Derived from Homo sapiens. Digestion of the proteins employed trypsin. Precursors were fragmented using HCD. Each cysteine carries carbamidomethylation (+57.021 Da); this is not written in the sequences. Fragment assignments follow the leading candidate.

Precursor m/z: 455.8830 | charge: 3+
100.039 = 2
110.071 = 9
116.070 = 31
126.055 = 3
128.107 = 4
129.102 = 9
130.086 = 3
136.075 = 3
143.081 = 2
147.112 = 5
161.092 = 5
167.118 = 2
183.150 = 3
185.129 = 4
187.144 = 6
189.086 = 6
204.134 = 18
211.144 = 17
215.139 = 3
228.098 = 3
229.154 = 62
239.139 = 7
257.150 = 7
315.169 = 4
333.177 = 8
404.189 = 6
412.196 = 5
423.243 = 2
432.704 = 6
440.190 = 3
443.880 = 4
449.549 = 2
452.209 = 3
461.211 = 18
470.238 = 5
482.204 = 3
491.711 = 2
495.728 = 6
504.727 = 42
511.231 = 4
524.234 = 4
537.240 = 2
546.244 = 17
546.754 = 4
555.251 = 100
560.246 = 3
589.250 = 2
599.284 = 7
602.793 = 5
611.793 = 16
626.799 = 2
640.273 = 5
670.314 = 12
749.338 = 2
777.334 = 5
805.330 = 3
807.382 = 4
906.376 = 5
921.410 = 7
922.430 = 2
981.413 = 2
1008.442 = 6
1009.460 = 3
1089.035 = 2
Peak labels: y1 (147.112), y2 (204.134), y3 (333.177), y4 (470.238), y5 (599.284), y6 (670.314), y7 (807.382), y7^2 (404.189), y8^2 (432.704), y9 (921.410), y9^2 (461.211), y10 (1008.442), y10^2 (504.727), y11^2 (555.251), y12^2 (611.793), b2 (257.150), y1-18 (129.102), y1-17 (130.086), y3-18 (315.169), y9-18^2 (452.209), y10-18^2 (495.728), y11-18^2 (546.244), y12-18^2 (602.793), b2-18 (239.139), a1 (116.070), a2 (229.154), int(TS-28) (161.092), int(LT-28) (187.144), int(TS) (189.086), int(LT) (215.139), imm H (110.071)
First choice: (ac)-TLTSGGHAEHEGK - 0.99
PTMs: acetylation on the N-terminus
Protein: Cysteine-rich protein 1 (CRIP1, P50238)
Protein's organism: Homo sapiens
Observed mass: 1364.627 Da
Order taken from the database: none